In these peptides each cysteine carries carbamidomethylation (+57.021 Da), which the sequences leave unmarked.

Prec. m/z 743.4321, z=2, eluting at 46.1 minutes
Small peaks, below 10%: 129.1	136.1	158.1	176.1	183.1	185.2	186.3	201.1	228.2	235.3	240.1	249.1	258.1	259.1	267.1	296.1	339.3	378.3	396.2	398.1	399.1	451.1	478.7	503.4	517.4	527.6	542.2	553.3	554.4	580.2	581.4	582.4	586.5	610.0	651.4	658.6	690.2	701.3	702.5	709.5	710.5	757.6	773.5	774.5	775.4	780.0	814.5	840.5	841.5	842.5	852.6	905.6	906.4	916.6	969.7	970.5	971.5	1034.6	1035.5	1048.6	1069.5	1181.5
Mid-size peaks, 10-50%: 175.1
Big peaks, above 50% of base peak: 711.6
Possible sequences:
1. GVTVGRPM[+15.9949]GLLLTR: 0.90
Theoretical neutral mass: 1484.8497 Da | Mass error: -0.0 ppm | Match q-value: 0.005 | Taxon: Mycolicibacterium smegmatis | Precursor neutral mass: 1484.850 Da | Order not shown by the fragments: G1-M8, G9-T13
Peak assignments: 129.1 [a2], 158.1 [y1-NH3], 175.1 [y1], 240.1 [b3-H2O], 259.1 [y2-NH3], 396.2 [b5-H2O], 553.3 [b6-NH3], 814.5 [b8]

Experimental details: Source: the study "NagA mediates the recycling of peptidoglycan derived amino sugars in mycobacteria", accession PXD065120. Organism: Mycolicibacterium smegmatis. Experimental condition: material: whole cells; medium: Middlebrook 7H9; time: mid-exponential phase (OD600 0.8); genotype: wild type. Protease: trypsin. Recorded on Orbitrap Fusion. Expect fragment mass errors of up to 0.5 m/z.